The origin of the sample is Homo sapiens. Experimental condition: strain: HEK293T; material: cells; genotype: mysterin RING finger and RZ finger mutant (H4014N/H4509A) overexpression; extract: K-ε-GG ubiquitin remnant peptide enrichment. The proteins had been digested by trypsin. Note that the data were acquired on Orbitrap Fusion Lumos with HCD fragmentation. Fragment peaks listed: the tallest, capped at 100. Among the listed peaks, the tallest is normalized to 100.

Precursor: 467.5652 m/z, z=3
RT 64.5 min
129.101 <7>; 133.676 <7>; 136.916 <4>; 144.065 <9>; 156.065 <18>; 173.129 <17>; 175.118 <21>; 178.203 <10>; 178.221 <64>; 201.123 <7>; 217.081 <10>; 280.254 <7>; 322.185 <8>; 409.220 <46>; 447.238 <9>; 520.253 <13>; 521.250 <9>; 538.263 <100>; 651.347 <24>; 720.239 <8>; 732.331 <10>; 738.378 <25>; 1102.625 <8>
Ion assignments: {"175.118": "y1 +R", "322.185": "y2 +F", "409.220": "y3 +S", "538.263": "y4 +E", "651.347": "y5 +L", "738.378": "y6 +S", "217.081": "b2 +DT", "520.253": "y4-H2O", "732.331": "b6-H2O", "173.129": "SL-CO internal", "201.123": "SL internal", "447.238": "K[GG]GF internal"}
Hits:
1. DTK[GG]GFSLESFR (99%)
Elemental formula: C61H93N17O21
Calculated monoisotopic mass: 1399.6732 Da
Precursor error: +0.4 ppm
Bond coverage: 7 of 10
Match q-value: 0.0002
Protein match: Kinetochore-associated protein DSN1 homolog (DSN1, Q9H410)
Protein positions: 155-165
Protein's organism: Homo sapiens
Neutral mass: 1399.674 Da
Order not fixed by the main ion series: D1-T2, K3-F5